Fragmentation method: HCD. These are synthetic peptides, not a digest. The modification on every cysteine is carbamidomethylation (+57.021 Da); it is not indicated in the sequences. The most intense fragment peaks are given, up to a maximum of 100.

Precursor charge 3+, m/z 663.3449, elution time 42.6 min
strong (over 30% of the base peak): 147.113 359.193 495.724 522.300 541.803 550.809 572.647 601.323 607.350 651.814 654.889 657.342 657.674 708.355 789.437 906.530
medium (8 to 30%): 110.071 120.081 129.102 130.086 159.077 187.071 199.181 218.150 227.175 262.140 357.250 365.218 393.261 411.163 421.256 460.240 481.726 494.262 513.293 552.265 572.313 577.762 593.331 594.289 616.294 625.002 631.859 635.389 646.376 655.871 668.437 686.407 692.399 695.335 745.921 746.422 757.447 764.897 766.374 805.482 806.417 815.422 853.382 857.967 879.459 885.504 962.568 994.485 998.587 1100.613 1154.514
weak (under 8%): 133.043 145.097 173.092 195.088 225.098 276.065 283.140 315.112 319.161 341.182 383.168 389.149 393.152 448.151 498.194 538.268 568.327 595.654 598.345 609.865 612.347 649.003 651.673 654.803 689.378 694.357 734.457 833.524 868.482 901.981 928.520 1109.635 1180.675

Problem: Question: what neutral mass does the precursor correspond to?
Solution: 1987.013 Da, obtained as 3 × (m/z − 1.00728).

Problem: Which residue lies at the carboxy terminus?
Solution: The residue is lysine (K).

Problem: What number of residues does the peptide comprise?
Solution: Number of residues: 18.

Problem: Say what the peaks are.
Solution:
* 147.113 = y1 +K
* 262.140 = y2 +D
* 359.193 = y3 +P
* 460.240 = y4 +T
* 686.407 = y6 +LL
* 757.447 = y7 +A
* 885.504 = y8 +Q
* 998.587 = y9 +L
* 568.327 = y10++ +H
* 689.378 = y12++ +NQ
* 745.921 = y13++ +L
* 789.437 = y14++ +S
* 857.967 = y15++ +H
* 572.313 = y15+++
* 601.323 = y16+++ +S
* 625.002 = y17+++ +A
* 187.071 = b2 +DA
* 411.163 = b4 +SH
* 498.194 = b5 +S
* 853.382 = b8 +LNQ
* 495.724 = b9++ +H
* 552.265 = b10++ +L
* 616.294 = b11++ +Q
* 651.814 = b12++ +A
* 708.355 = b13++ +L
* 764.897 = b14++ +L
* 815.422 = b15++ +T
* 129.102 = y1-H2O
* 130.086 = y1-NH3
* 341.182 = y3-H2O
* 868.482 = y8-NH3
* 393.152 = b4-H2O
* 806.417 = b15-H2O++
* 159.077 = a2
* 383.168 = a4
* 657.342 = p-H2O+++
* 657.674 = p-NH3+++
* 225.098 = int SH
* 110.071 = immonium H
* 572.647 = y15+++ isotope
* 746.422 = y13++ isotope

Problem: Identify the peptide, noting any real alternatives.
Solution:
1. DASHSLNQHLQALLTPDK (firm, 99%)
Probably co-isolated: LLGHTLVVEFAK (2+), giving y2 218.150, b2 227.175, y3 365.218, b4 421.256, y4 494.262, b5 522.300, y5 593.331, b6 635.389, y6 692.399, b7 734.457, y7 805.482, b8 833.524, y8 906.530, b9 962.568, y10 1100.613, b10 1109.635, b11 1180.675